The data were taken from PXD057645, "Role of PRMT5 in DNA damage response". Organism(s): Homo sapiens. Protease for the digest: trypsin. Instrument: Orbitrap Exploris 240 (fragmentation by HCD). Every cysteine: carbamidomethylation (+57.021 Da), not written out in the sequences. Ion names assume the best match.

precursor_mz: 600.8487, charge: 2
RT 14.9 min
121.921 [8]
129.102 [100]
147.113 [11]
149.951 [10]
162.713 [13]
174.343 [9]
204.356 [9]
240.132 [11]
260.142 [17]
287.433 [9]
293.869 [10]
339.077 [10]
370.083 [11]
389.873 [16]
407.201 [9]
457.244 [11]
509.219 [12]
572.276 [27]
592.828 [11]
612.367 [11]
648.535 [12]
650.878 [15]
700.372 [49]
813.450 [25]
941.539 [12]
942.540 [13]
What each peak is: 147.113 -> y1 | 700.372 -> y6 | 813.450 -> y7 | 260.142 -> b2 | 129.102 -> y1-18
Proposed sequence: KMKLPGRENK - fairly confident
Theoretical neutral mass: 1199.6809 Da
Matched intensity: 45%
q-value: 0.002
From protein: Large ribosomal subunit protein eL18 (RPL18, Q07020)
Location: 69-78
Protein's organism: Homo sapiens